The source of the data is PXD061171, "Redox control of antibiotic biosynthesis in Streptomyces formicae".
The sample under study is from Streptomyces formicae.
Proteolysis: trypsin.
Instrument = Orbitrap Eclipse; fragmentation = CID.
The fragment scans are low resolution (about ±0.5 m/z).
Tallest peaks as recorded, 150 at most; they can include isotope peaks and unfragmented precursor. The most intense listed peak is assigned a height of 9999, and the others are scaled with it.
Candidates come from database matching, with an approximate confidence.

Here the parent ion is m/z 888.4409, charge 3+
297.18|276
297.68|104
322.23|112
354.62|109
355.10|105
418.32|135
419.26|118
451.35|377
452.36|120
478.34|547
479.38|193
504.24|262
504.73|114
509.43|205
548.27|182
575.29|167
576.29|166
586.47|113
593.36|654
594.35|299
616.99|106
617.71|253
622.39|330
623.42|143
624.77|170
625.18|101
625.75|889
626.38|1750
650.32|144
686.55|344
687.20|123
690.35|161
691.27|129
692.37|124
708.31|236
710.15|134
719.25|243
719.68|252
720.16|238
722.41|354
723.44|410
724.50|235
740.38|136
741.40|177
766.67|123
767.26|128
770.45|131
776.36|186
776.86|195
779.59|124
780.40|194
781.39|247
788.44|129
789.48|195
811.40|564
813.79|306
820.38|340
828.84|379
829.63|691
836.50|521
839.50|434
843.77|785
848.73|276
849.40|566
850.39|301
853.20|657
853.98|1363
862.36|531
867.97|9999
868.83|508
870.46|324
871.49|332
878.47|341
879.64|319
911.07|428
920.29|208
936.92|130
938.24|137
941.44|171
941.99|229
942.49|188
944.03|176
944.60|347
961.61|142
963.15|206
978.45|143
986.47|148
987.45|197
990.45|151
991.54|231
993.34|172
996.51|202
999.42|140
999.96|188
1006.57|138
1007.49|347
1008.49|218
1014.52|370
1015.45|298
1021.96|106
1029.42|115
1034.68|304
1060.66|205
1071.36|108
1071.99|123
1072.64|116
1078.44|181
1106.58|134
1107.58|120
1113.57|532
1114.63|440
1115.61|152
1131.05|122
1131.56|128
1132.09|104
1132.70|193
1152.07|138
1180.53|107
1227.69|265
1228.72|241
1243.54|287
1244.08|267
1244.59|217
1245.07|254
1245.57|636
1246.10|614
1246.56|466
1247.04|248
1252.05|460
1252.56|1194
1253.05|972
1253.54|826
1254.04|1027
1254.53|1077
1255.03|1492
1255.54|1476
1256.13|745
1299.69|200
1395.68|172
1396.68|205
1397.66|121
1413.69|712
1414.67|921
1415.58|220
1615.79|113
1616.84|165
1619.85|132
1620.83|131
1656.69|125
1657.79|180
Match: [TMTpro]-GFLTGSFVNADNELGEDDFRR - near certain
Chemical formula: C110[13C]7H176N30[15N]2O39; Theoretical neutral mass: 2662.2948 Da; Matched intensity: 31%; Bond coverage: 12 of 20; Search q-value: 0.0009; Observed mass: 2662.301 Da; Residues the ladder does not order: G1-F2, G5-S6, A10-D11, N12-E13, L14-E16, F19-R21
Explained peaks: 478.34 is y3 | 593.36 is y4 | 708.31 is y5 | 1007.49 is y8 | 625.75 is y10++ | 509.43 is b2 | 622.39 is b3 | 723.44 is b4 | 867.97 is b6 | 1014.52 is b7 | 1113.57 is b8 | 1227.69 is b9 | 1413.69 is b11 | 479.38 is y3 isotope | 623.42 is b3 isotope | 724.50 is b4 isotope | 868.83 is b6 isotope | 1008.49 is y8 isotope | 1015.45 is b7 isotope | 1114.63 is b8 isotope | 1228.72 is b9 isotope